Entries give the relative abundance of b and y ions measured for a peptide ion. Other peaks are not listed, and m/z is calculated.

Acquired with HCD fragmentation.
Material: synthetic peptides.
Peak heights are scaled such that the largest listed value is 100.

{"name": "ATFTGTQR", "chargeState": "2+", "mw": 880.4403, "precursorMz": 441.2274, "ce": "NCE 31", "peak_list": [[173.092, 26, "b2"], [175.119, 17, "y1"], [303.178, 3, "y2"], [404.225, 6, "y3"], [461.247, 81, "y4"], [562.294, 100, "y5"], [709.363, 80, "y6"], [810.410, 4, "y7"]]}

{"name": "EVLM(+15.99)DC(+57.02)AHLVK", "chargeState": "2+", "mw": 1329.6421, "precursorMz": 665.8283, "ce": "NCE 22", "peak_list": [[147.113, 24, "y1"], [229.118, 18, "b2"], [246.181, 12, "y2"], [342.202, 7, "b3"], [359.265, 13, "y3"], [489.238, 6, "b4"], [495.231, 16, "y8^2+"], [496.324, 11, "y4"], [543.241, 2, "b9^2+"], [551.773, 100, "y9^2+"], [567.361, 4, "y5"], [592.776, 5, "b10^2+"], [601.307, 7, "y10^2+"], [604.265, 4, "b5"], [727.392, 12, "y6"], [764.295, 1, "b6"], [835.332, 3, "b7"], [842.419, 27, "y7"], [972.391, 7, "b8"], [989.454, 27, "y8"], [1085.475, 11, "b9"], [1102.538, 23, "y9"], [1184.544, 18, "b10"]]}

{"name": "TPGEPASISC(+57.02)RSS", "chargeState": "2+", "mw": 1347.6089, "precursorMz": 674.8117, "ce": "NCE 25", "peak_list": [[199.108, 11, "b2"], [256.129, 10, "b3"], [385.172, 81, "b4"], [482.729, 32, "y9^2+"], [509.214, 2, "y4"], [553.262, 3, "b6"], [575.761, 3, "y11^2+"], [578.774, 2, "b11^2+"], [596.246, 14, "y5"], [622.290, 5, "b12^2+"], [624.288, 46, "y12^2+"], [640.294, 2, "b7"], [709.330, 6, "y6"], [753.378, 2, "b8"], [796.362, 10, "y7"], [867.399, 5, "y8"], [964.452, 100, "y9"], [1093.494, 3, "y10"], [1150.516, 13, "y11"]]}

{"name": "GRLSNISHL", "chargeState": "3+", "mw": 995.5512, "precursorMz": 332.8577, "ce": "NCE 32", "peak_list": [[132.102, 12, "y1"], [214.130, 100, "b2"], [269.161, 72, "y2"], [327.214, 29, "b3"], [356.193, 89, "y3"], [414.246, 52, "b4"], [469.277, 9, "y4"], [528.289, 82, "b5"]]}